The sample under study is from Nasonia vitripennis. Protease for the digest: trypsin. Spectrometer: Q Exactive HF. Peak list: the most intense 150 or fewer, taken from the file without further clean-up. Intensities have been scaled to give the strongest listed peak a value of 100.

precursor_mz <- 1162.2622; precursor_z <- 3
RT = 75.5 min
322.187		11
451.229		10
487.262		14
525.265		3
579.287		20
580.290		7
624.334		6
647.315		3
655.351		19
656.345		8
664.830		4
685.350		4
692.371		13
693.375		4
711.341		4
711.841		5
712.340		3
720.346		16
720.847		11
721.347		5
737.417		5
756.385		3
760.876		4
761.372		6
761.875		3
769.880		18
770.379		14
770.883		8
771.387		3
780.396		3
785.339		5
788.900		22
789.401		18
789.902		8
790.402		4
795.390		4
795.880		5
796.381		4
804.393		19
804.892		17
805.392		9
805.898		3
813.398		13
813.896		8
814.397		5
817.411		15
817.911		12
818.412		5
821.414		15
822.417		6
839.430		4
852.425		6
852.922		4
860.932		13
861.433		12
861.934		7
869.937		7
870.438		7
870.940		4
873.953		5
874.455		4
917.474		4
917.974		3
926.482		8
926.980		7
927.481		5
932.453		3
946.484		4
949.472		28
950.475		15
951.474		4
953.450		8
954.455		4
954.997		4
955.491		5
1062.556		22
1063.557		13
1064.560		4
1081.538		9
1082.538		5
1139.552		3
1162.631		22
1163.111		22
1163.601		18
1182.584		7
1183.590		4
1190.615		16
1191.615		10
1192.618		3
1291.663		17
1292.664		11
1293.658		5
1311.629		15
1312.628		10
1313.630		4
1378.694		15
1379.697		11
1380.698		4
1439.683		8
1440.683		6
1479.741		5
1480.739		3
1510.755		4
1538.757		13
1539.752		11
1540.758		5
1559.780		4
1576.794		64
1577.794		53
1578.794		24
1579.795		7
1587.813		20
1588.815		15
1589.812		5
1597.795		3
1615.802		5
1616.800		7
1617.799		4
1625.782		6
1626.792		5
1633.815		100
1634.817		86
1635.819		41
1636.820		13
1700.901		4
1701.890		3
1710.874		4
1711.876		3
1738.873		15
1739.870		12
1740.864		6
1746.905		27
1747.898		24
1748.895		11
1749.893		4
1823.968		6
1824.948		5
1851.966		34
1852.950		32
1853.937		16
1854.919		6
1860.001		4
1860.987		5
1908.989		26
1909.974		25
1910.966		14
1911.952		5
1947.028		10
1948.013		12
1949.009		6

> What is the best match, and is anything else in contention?
TAASRPAPSNQTEQVSLLGPTSTQIQEIQEFR
Posterior probability: 99%
Other possibilities: none close

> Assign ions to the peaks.
y2 322.187
y3 451.229
b5 487.262
y4 579.287
y4 iso1 580.290
b13-H2O++ 647.315
b7 655.351
y5 692.371
y5 iso1 693.375
b14-H2O++ 711.341
b14-H2O++ iso1 711.841
b14-H2O++ iso2 712.340
b14++ 720.346
b14++ iso1 720.847
b14++ iso2 721.347
b15-H2O++ 760.876
b15-NH3++ 761.372
b15-NH3++ iso1 761.875
b15++ 769.880
b15++ iso1 770.379
b15++ iso2 770.883
b15++ iso3 771.387
y13++ 788.900
y13++ iso1 789.401
y13++ iso2 789.902
y13++ iso3 790.402
y6-NH3 804.393
y6-NH3 iso1 805.392
b16++ 813.398
b16++ iso1 813.896
b16++ iso2 814.397
y14++ 817.411
y14++ iso1 817.911
y14++ iso2 818.412
y6 821.414
y6 iso1 822.417
b9 839.430
b17-H2O++ 860.932
b17-H2O++ iso1 861.433
b17-H2O++ iso2 861.934
b17++ 869.937
b17++ iso1 870.438
b17++ iso2 870.940
y15++ 873.953
y15++ iso1 874.455
b18-H2O++ 917.474
b18-H2O++ iso1 917.974
b18++ 926.482
b18++ iso1 926.980
b18++ iso2 927.481
y7-NH3 932.453
b19-NH3++ 946.484
y7 949.472
y7 iso1 950.475
y7 iso2 951.474
b19++ 954.997
b19++ iso1 955.491
y8 1062.556
y8 iso1 1063.557
y8 iso2 1064.560
b11 1081.538
b11 iso1 1082.538
b12 1182.584
b12 iso1 1183.590
y9 1190.615
y9 iso1 1191.615
y9 iso2 1192.618
y10 1291.663
y10 iso1 1292.664
y10 iso2 1293.658
b13 1311.629
b13 iso1 1312.628
b13 iso2 1313.630
y11 1378.694
y11 iso1 1379.697
y11 iso2 1380.698
b14 1439.683
b14 iso1 1440.683
y12 1479.741
y12 iso1 1480.739
a15 1510.755
b15 1538.757
b15 iso1 1539.752
b15 iso2 1540.758
y13-NH3 1559.780
y13 1576.794
y13 iso1 1577.794
y13 iso2 1578.794
y13 iso3 1579.795
a16 1597.795
y14-H2O 1615.802
y14-NH3 1616.800
y14-NH3 iso1 1617.799
b16 1625.782
b16 iso1 1626.792
y14 1633.815
y14 iso1 1634.817
y14 iso2 1635.819
y14 iso3 1636.820
a17 1710.874
a17 iso1 1711.876
b17 1738.873
b17 iso1 1739.870
b17 iso2 1740.864
y15 1746.905
y15 iso1 1747.898
y15 iso2 1748.895
y15 iso3 1749.893
a18 1823.968
b18 1851.966
b19 1908.989
y17 1947.028

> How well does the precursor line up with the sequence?
The computed m/z is 1162.2604; the error is therefore +1.5 ppm.

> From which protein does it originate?
Adenylyl cyclase-associated protein (A0A7M7QVC2), residues 756 to 787 (other genes whose proteins hold it: 3).